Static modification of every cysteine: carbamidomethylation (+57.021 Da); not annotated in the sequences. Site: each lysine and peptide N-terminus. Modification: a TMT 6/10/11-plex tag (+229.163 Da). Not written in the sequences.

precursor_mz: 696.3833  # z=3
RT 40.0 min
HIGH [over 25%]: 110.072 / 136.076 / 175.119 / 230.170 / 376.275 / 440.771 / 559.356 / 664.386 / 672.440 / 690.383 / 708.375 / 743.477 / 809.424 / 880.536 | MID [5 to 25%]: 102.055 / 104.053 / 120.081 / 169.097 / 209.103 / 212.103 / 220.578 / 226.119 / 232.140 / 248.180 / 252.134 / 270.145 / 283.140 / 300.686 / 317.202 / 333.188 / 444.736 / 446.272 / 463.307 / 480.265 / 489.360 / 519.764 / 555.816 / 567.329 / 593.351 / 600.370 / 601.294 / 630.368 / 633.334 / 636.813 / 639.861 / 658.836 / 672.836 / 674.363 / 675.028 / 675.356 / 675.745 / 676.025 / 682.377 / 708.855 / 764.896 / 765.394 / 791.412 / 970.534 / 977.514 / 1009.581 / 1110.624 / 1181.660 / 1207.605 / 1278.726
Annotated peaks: 175.119 = y1, 232.140 = y2, 333.188 = y3, 446.272 = y4, 559.356 = y5, 672.440 = y6, 743.477 = y7, 880.536 = y8, 440.771 = y8²⁺, 1009.581 = y9, 1110.624 = y10, 555.816 = y10²⁺, 1181.660 = y11, 1278.726 = y12, 639.861 = y12²⁺, 690.383 = y13²⁺, 317.202 = b1, 480.265 = b2, 593.351 = b3, 708.375 = b4, 809.424 = b5, 977.514 = b7, 1207.605 = b9, 672.836 = b10²⁺, 764.896 = b12²⁺, 791.412 = b5-H2O, 169.097 = internal PA, 209.103 = internal HA, 252.134 = internal TPA-H2O, 270.145 = internal TPA, 102.055 = immonium E, 110.072 = immonium H, 136.076 = immonium Y, 230.170 = whole tag, 765.394 = b12²⁺ 13C
Likeliest peptide: SYLDTPATEHALLLTGR
How sure: 0.99
PTMs: only the fixed ones | Chemical formula: C90[13C]4H152N23[15N]O29 | Monoisotopic mass: 2086.1262 Da | Precursor mass error: +0.9 ppm | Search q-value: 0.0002 | Observed mass: 2086.128 Da

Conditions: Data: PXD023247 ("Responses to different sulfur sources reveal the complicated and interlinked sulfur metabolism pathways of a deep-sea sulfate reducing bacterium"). This one is from Oceanidesulfovibrio marinus. The sample: run type: fraction series; strain: CS1; material: cells. The protease used was trypsin. The peptide ions were fragmented by HCD; the mass spectrometer was Q Exactive Plus.